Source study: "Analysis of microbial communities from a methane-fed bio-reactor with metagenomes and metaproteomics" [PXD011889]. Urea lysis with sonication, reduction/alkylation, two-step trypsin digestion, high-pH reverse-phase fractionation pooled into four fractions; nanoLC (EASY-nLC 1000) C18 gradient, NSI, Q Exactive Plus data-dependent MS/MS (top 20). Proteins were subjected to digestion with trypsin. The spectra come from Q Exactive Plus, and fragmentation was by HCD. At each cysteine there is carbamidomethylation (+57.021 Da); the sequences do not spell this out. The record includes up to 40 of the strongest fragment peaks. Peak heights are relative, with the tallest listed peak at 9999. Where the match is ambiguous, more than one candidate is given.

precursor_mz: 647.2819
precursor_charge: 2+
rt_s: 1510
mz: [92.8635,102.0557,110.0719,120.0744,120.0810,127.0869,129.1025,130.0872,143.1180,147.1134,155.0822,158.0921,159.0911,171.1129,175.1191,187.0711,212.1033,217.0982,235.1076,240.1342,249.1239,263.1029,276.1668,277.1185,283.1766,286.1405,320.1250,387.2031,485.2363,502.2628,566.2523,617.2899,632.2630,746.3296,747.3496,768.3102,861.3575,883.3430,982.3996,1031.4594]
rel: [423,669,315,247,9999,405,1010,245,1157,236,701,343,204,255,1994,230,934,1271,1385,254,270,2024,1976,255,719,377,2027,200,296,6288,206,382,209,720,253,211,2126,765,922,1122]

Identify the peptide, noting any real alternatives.
FDGLDEDPETR (near certain, 99%)

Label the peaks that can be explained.
102.0557 (immonium E) | 120.0810 (immonium F) | 143.1180 (internal GL-CO) | 158.0921 (y_1-NH3) | 171.1129 (internal GL) | 175.1191 (y_1) | 235.1076 (a_2) | 263.1029 (b_2) | 276.1668 (y_2) | 286.1405 (internal DGL) | 320.1250 (b_3) | 387.2031 (y_3-H2O) | 485.2363 (y_4-NH3) | 502.2628 (y_4) | 617.2899 (y_5) | 746.3296 (y_6) | 861.3575 (y_7) | 1031.4594 (y_9)

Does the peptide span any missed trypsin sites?
No.